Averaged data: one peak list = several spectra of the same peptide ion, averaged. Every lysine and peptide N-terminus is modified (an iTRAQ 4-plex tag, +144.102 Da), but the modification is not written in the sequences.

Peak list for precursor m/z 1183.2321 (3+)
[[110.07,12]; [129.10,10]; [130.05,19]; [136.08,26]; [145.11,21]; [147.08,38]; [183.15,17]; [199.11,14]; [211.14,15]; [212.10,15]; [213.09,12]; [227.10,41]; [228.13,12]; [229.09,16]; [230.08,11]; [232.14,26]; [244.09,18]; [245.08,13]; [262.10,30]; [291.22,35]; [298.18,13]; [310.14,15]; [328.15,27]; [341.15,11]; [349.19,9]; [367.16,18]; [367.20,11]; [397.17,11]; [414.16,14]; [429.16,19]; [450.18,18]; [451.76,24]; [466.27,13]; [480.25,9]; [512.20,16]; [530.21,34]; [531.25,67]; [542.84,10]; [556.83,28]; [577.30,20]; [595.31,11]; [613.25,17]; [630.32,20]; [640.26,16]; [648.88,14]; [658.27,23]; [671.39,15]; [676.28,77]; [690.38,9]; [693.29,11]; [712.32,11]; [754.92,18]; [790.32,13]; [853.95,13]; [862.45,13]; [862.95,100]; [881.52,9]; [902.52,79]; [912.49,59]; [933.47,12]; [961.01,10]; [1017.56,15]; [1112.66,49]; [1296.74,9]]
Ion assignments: y1 147.08, y2 262.10, y4 450.18, y6 676.28, y7 790.32, b1 232.14, b4 531.25, b5 630.32, b6 902.52, b6++ 451.76, b8 1112.66, b8++ 556.83, b10 1296.74, b10++ 648.88, b12++ 754.92, b14++ 862.95, b15++ 912.49, b16++ 961.01, b17++ 1017.56, y1-NH3 130.05, y2-H2O 244.09, y2-NH3 245.08, y6-H2O 658.27, b14-H2O++ 853.95, internal PL-CO 183.15, internal PE-CO 199.11, internal PL 211.14, internal NP 212.10, internal PD 213.09, internal PE 227.10, internal LPS 298.18, internal PET-H2O 310.14, internal PET 328.15, internal ENP 341.15, internal PSPD 397.17, internal PDTD 429.16, internal PETSD 530.21, internal PSPDTD 613.25, internal PSDVK 671.39, internal PLSS(ph)VE 693.29, whole tag 145.11
Peptide call: SPSDVKPLPSPDTDVPLSS(ph)VEIENPETSDQ, probability 0.60 or SPSDVKPLPSPDTDVPLS(ph)SVEIENPETSDQ, probability 0.40
The peaks do not settle the modification site.

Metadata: Sample organism: Plasmodium falciparum. For these spectra the fragmentation method was HCD.